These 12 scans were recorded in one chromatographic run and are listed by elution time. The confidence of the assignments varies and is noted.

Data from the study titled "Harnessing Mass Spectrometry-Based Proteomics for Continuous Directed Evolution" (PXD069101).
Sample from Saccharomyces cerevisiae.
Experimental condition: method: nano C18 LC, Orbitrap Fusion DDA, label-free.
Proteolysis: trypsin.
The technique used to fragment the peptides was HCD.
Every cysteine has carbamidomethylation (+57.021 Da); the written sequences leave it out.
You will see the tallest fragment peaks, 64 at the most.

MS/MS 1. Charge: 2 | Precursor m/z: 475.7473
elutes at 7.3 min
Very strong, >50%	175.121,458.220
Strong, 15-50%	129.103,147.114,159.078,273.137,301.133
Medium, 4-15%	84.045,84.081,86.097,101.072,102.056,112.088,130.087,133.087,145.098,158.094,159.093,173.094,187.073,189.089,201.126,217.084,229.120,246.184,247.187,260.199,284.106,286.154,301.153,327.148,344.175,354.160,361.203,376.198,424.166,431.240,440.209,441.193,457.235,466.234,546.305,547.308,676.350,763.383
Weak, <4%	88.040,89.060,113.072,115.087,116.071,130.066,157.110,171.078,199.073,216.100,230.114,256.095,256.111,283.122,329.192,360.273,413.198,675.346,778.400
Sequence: ATDTSQLSK
ID confidence: 0.40
Assignments:
147.114	y1
778.400	y7
173.094	b2
129.103	y1-18
130.087	y1-17
145.098	a2
84.045	Imm-Q-17
84.081	Imm-K-17
86.097	Imm-L/I
88.040	Imm-D
101.072	Imm-Q

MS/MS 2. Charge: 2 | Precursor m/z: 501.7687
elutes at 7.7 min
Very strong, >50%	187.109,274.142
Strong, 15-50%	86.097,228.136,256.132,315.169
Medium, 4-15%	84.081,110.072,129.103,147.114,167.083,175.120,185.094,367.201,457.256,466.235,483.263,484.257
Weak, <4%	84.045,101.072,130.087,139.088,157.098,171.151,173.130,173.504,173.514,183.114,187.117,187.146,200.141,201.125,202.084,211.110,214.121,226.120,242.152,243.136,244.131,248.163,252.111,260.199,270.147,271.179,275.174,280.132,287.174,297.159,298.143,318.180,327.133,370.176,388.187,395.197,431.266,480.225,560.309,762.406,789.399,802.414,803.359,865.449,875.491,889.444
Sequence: LSNQEIGNK
ID confidence: 0.99
Monoisotopic mass: 1001.5142 Da
Assignments:
147.114	y1
318.180	y3
431.266	y4
560.309	y5
802.414	y7
889.444	y8
201.125	b2
315.169	b3
129.103	y1-18
130.087	y1-17
244.131	y2-17
183.114	b2-18
297.159	b3-18
298.143	b3-17
173.130	a2
287.174	a3
84.045	Imm-E-18
84.081	Imm-K-17
86.097	Imm-L/I
101.072	Imm-Q

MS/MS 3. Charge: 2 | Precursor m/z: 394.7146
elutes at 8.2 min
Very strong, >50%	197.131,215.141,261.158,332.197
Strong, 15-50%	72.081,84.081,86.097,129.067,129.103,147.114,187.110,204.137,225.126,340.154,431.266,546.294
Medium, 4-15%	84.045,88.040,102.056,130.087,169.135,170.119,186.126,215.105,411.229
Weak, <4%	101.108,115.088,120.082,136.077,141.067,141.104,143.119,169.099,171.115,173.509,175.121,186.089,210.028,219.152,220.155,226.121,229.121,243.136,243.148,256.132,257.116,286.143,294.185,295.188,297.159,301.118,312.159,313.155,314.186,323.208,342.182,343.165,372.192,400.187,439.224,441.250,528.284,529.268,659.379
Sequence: EIDVAGGK
ID confidence: 0.99
Monoisotopic mass: 787.4076 Da
Assignments:
147.114	y1
204.137	y2
261.158	y3
332.197	y4
431.266	y5
546.294	y6
659.379	y7
243.136	b2
129.103	y1-18
130.087	y1-17
186.126	y2-18
187.110	y2-17
243.148	y3-18
314.186	y4-18
528.284	y6-18
529.268	y6-17
225.126	b2-18
340.154	b3-18
439.224	b4-18
102.056	a1
215.141	a2
129.067	int(AG)
143.119	int(VA-28)
171.115	int(VA)
186.089	int(AGG)
215.105	int(DV)
229.121	int(ID)
286.143	int(DVA)
343.165	int(DVAG)
72.081	Imm-V
84.045	Imm-E-18
84.081	Imm-K-17
86.097	Imm-L/I
88.040	Imm-D
101.108	Imm-K

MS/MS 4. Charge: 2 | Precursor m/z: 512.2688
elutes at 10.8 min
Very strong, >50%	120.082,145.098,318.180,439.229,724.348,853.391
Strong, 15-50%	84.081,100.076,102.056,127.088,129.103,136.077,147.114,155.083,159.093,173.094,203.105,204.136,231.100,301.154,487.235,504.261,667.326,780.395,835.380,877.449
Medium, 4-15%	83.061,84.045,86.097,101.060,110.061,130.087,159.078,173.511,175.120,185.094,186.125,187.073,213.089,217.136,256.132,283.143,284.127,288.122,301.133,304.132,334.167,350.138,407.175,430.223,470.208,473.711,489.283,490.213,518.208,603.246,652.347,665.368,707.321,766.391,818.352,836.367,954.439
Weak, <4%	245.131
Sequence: ASVNYSINR
ID confidence: 0.90
Monoisotopic mass: 1022.5145 Da
Assignments:
175.120	y1
489.283	y4
652.347	y5
766.391	y6
159.078	b2
86.097	Imm-L/I
136.077	Imm-Y
Likely co-fragmented peptide: ATEGYWNGK (2+), giving y1 147.114, b2 173.094, y2 204.136, y3 318.180, y4 504.261, y5 667.326, y6 724.348, y7 853.391, y8 954.439

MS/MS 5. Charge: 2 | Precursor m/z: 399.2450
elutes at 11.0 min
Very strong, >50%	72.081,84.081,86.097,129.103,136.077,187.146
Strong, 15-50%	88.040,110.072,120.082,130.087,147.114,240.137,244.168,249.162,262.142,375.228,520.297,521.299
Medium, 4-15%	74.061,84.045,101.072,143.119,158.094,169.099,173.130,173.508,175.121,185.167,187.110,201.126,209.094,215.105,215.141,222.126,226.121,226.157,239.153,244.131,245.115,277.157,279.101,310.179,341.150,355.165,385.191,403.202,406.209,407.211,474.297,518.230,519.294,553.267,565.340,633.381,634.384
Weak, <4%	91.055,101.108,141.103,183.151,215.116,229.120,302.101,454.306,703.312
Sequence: TLEPIPK
ID confidence: 0.95
Monoisotopic mass: 796.4695 Da
Assignments:
147.114	y1
244.168	y2
454.306	y4
215.141	b2
129.103	y1-18
130.087	y1-17
226.157	y2-18
565.340	y5-18
74.061	a1
187.146	a2
84.045	Imm-E-18
84.081	Imm-K-17
86.097	Imm-L/I
101.108	Imm-K

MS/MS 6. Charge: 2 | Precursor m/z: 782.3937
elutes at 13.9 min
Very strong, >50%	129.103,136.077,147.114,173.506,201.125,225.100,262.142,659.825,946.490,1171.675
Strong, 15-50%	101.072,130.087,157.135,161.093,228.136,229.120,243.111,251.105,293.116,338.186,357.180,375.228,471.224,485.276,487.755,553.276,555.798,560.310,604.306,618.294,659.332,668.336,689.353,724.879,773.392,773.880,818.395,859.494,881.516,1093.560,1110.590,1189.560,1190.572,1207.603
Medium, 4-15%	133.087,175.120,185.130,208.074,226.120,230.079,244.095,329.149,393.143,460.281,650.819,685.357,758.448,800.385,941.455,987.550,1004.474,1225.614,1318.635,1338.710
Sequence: DIQNFKEENALDK
ID confidence: 0.99
Monoisotopic mass: 1562.7577 Da
Assignments:
147.114	y1
262.142	y2
375.228	y3
560.310	y5
689.353	y6
818.395	y7
946.490	y8
1093.560	y9
1207.603	y10
604.306	y10^2
668.336	y11^2
724.879	y12^2
229.120	b2
357.180	b3
471.224	b4
618.294	b5
1004.474	b8
1189.560	b10
129.103	y1-18
130.087	y1-17
800.385	y7-18
1190.572	y10-17
1318.635	y11-17
659.332	y11-18^2
659.825	y11-17^2
201.125	a2
773.392	precursor-18^2
773.880	precursor-17^2
157.135	int(AL-28)
185.130	int(AL)
243.111	int(QN)
244.095	int(EN)
101.072	Imm-Q

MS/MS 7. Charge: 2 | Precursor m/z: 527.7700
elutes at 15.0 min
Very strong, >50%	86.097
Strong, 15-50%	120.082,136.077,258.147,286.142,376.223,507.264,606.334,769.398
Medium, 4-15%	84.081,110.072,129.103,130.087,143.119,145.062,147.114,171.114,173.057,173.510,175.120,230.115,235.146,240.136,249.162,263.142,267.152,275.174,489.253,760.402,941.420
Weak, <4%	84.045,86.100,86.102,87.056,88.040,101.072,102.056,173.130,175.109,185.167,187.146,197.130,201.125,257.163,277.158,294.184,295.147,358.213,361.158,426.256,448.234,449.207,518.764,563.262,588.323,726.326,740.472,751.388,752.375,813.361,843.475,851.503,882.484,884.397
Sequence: DGLYVMTQK
ID confidence: 0.99
Monoisotopic mass: 1053.5165 Da
Assignments:
147.114	y1
275.174	y2
376.223	y3
507.264	y4
606.334	y5
769.398	y6
882.484	y7
173.057	b2
286.142	b3
449.207	b4
129.103	y1-18
130.087	y1-17
257.163	y2-18
358.213	y3-18
489.253	y4-18
588.323	y5-18
751.388	y6-18
752.375	y6-17
88.040	a1
145.062	a2
258.147	a3
518.764	precursor-18^2
143.119	int(GL-28)
171.114	int(GL)
230.115	int(TQ)
235.146	int(YV-28)
249.162	int(LY-28)
263.142	int(YV)
277.158	int(LY)
361.158	int(MTQ)
84.045	Imm-Q-17
84.081	Imm-K-17
86.097	Imm-L/I
101.072	Imm-Q
136.077	Imm-Y

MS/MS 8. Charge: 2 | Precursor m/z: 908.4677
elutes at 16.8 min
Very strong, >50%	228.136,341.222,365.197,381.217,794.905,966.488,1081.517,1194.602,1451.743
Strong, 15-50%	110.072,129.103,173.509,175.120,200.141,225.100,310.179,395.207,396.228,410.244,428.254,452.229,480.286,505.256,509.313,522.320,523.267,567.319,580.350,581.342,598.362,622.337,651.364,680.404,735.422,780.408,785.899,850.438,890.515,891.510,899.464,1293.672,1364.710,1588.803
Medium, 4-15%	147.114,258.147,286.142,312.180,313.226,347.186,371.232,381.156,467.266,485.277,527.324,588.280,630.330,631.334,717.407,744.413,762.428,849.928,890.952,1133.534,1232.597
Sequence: VQHSAVIDWEEPIHR
ID confidence: 0.99
Monoisotopic mass: 1814.9064 Da
Assignments:
175.120	y1
312.180	y2
522.320	y4
651.364	y5
780.408	y6
966.488	y7
1081.517	y8
1194.602	y9
1293.672	y10
1364.710	y11
1451.743	y12
1588.803	y13
794.905	y13^2
228.136	b2
365.197	b3
452.229	b4
523.267	b5
622.337	b6
735.422	b7
785.899	y13-18^2
849.928	y14-18^2
347.186	b3-18
505.256	b5-18
717.407	b7-18
200.141	a2
899.464	precursor-18^2
225.100	int(HS)
258.147	int(SAV)
371.232	int(SAVI)
395.207	int(HSAV)
110.072	Imm-H

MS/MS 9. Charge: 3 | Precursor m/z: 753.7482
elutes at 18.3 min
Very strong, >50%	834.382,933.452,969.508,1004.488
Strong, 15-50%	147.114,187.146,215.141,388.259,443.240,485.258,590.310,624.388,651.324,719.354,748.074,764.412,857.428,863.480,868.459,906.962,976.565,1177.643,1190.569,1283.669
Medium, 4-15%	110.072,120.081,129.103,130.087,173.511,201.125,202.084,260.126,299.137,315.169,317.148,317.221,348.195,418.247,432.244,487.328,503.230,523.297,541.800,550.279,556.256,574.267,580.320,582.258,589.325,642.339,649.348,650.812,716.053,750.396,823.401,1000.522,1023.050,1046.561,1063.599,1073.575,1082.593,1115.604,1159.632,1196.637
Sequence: LTGNQHLVISNITDEHVAGIK
ID confidence: 0.99
Monoisotopic mass: 2258.2019 Da
Assignments:
147.114	y1
317.221	y3
388.259	y4
487.328	y5
624.388	y6
868.459	y8
969.508	y9
485.258	y9^2
1082.593	y10
541.800	y10^2
1196.637	y11
1283.669	y12
642.339	y12^2
1023.050	y19^2
1073.575	y20^2
716.053	y20^3
215.141	b2
651.324	b6
764.412	b7
863.480	b8
432.244	b8^2
976.565	b9
1063.599	b10
1177.643	b11
589.325	b11^2
1000.522	b19^2
129.103	y1-18
130.087	y1-17
590.310	y11-17^2
523.297	b10-18^2
1159.632	b11-18
580.320	b11-18^2
187.146	a2
748.074	precursor-17^3
201.125	int(IS)
202.084	int(SN)
315.169	int(ISN)
110.072	Imm-H
Likely co-fragmented peptide: TSQWAVDEFPNGR (2+), giving b3 317.148, y4 443.240, b4 503.230, b5 574.267, y6 719.354, y7 834.382, y8 933.452, y9 1004.488, y10 1190.569

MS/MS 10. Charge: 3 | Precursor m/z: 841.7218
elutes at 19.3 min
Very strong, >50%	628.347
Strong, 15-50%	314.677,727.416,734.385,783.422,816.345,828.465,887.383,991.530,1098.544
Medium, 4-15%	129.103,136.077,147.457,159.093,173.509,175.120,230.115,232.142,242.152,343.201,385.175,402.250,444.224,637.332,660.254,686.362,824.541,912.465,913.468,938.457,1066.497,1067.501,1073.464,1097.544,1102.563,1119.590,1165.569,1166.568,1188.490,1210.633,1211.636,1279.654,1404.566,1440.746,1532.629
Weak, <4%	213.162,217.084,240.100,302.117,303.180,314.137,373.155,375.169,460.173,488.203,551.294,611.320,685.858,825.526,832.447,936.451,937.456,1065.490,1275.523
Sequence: KEDDGDGVAWDSEQYTVPEVQR
ID confidence: 0.99
Monoisotopic mass: 2522.1197 Da
Assignments:
175.120	y1
303.180	y2
402.250	y3
628.347	y5
314.677	y5^2
727.416	y6
828.465	y7
991.530	y8
1119.590	y9
488.203	b4
660.254	b6
816.345	b8
887.383	b9
1073.464	b10
1188.490	b11
1275.523	b12
1404.566	b13
1532.629	b14
611.320	y5-17
1102.563	y9-17
551.294	y9-18^2
217.084	int(SE)
302.117	int(WD)
373.155	int(AWD)
460.173	int(DSEQ)
136.077	Imm-Y
159.093	Imm-W

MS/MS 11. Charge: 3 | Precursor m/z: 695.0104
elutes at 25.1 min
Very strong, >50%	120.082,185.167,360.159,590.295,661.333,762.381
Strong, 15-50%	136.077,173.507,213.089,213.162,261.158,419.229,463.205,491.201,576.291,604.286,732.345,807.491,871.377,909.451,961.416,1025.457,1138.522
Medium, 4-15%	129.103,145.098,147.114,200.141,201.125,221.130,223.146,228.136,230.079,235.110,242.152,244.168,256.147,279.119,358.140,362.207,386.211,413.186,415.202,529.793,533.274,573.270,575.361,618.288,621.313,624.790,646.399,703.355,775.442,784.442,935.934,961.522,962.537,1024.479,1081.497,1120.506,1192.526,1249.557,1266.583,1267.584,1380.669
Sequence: SDRPWNDPGPWEAPAFLK
ID confidence: 0.90
Monoisotopic mass: 2081.9959 Da
Assignments:
147.114	y1
575.361	y5
646.399	y6
775.442	y7
961.522	y8
529.793	y9^2
871.377	b7
1025.457	b9
129.103	y1-18
120.082	Imm-F

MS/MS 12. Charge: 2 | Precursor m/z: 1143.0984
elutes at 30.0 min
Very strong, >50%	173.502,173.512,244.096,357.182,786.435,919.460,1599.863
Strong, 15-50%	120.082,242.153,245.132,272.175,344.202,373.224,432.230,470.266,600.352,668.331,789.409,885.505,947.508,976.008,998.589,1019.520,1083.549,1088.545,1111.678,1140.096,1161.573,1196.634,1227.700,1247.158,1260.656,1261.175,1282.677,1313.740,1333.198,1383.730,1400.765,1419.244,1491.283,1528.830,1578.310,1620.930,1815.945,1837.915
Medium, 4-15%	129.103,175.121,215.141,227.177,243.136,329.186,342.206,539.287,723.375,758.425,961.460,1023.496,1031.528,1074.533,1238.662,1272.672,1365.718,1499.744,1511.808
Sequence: NELLSEAQSSDILVWNLTPR
ID confidence: 0.99
Monoisotopic mass: 2284.1699 Da
Assignments:
175.121	y1
272.175	y2
373.224	y3
600.352	y5
786.435	y6
885.505	y7
998.589	y8
1111.678	y9
1313.740	y11
1400.765	y12
1528.830	y13
1599.863	y14
1815.945	y16
244.096	b2
357.182	b3
470.266	b4
1383.730	y12-17
1511.808	y13-17
539.287	b5-18
668.331	b6-18
329.186	a3
215.141	int(LT)
227.177	int(LL)
243.136	int(EL)
342.206	int(DIL)